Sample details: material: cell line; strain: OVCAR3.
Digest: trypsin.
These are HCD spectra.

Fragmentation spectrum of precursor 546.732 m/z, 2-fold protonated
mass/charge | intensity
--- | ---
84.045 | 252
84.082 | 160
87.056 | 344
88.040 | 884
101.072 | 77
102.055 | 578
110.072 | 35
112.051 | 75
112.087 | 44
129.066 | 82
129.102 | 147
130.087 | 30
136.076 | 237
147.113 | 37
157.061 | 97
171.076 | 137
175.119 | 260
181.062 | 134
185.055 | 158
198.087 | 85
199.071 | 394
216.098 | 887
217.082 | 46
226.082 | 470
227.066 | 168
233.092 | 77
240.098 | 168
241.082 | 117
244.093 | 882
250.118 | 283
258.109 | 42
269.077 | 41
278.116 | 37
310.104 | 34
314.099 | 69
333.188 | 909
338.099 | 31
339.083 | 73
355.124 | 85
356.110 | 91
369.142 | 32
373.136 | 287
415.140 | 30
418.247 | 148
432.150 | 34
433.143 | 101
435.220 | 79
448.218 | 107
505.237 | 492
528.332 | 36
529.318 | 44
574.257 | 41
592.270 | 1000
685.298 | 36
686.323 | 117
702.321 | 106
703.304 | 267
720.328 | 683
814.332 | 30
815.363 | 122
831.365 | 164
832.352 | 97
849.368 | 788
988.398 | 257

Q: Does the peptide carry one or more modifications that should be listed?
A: None to report.

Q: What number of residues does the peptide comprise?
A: Residue count: 10.

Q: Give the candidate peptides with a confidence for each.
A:
1. NEEQSGDGTR	99%

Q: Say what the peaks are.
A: y1+ 175.119, y3+ 333.188, y4+ 448.218, y5+ 505.237, y6+ 592.270, y7+ 720.328, y8+ 849.368, b2+ 244.093, b3+ 373.136, y6-H2O+ 574.257, y7-H2O+ 702.321, y7-NH3+ 703.304, y8-H2O+ 831.365, y8-NH3+ 832.352, b2-H2O+ 226.082, b2-NH3+ 227.066, b3-H2O+ 355.124, b3-NH3+ 356.110, a1+ 87.056, a2+ 216.098, int. EQ-H2O 240.098, int. EQ 258.109, immonium E-H2O 84.045, immonium D 88.040, immonium Q 101.072, immonium E 102.055, immonium R-NH3 112.087

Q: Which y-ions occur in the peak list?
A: y1, y3, y4, y5, y6, y7 and y8.

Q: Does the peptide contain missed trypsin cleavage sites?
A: No missed cleavages.

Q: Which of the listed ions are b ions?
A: b2 and b3.